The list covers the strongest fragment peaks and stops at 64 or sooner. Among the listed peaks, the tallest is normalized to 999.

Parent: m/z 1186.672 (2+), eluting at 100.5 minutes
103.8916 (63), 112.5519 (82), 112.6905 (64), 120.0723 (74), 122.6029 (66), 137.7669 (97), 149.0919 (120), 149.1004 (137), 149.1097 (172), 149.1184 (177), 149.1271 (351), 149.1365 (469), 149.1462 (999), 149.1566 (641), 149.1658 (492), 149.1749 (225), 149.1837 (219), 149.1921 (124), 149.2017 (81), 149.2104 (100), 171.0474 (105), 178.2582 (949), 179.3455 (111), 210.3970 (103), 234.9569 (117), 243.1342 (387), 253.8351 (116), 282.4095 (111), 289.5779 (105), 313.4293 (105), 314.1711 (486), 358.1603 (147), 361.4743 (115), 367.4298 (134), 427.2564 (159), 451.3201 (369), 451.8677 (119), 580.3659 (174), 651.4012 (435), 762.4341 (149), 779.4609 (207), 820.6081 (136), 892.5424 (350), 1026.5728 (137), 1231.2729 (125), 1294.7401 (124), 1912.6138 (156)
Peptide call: LEALLQGGEVEEVILQAEK(+304.21), 0.90
Monoisotopic mass: 2371.3171 Da | Intensity explained: 27% | Cleavages seen: 8 of 18 | Measured neutral mass: 2371.329 Da | Order not fixed by the main ion series: L1-E2, L5-I14
Peaks accounted for: 243.1342 -> b2 | 314.1711 -> b3 | 358.1603 -> EVE internal | 427.2564 -> b4 | 451.3201 -> y1 | 580.3659 -> y2 | 651.4012 -> y3 | 762.4341 -> y4-NH3 | 779.4609 -> y4 | 892.5424 -> y5

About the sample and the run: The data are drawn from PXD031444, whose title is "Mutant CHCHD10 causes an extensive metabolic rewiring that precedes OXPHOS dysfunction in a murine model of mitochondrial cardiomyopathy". The analysed material came from Mus musculus. The sample: material: heart. Proteins were digested with trypsin. Run on Orbitrap Fusion Lumos, fragmented with HCD.